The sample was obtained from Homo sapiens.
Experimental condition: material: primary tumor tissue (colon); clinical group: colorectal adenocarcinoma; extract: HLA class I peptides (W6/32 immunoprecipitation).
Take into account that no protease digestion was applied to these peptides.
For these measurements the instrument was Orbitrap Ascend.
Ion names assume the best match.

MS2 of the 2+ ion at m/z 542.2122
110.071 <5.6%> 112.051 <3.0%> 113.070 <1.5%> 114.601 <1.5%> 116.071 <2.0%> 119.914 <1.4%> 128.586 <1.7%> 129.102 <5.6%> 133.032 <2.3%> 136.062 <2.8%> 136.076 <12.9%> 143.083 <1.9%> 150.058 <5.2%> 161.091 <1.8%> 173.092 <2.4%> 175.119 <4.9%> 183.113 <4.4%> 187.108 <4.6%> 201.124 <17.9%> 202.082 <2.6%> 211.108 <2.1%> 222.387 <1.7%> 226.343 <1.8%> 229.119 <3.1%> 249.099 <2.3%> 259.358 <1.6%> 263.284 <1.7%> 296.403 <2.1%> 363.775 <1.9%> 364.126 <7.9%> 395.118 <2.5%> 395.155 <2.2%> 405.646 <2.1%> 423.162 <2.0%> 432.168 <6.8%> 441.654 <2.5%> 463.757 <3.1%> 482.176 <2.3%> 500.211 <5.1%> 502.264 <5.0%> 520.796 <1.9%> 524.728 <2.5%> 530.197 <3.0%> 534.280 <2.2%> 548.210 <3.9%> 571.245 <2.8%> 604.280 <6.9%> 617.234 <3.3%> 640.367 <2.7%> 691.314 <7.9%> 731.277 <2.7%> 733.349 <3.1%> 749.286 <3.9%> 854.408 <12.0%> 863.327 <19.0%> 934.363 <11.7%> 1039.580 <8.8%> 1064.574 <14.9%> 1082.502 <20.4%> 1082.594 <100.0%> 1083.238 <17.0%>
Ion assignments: y1 +M 150.058 | b2 +(pyro)-QH 249.099 | b3 +D 364.126 | b5 +PS 548.210 | b7 +SN 749.286 | b8 +N 863.327 | b8++ 432.168 | b9 +A 934.363 | b5-H2O 530.197 | b6-H2O 617.234 | b7-H2O 731.277 | b8-H2O++ 423.162 | imm. H 110.071
Plausible peptides:
1. (pyro)-QHDPSSNNAM: 99%
Mods: cyclisation to pyroglutamate on the N-terminus
Chemical formula: C42H62N14O18S
Calculated mass: 1082.4087 Da
Residues the ladder does not order: Q1-H2, P4-S5, S6-N7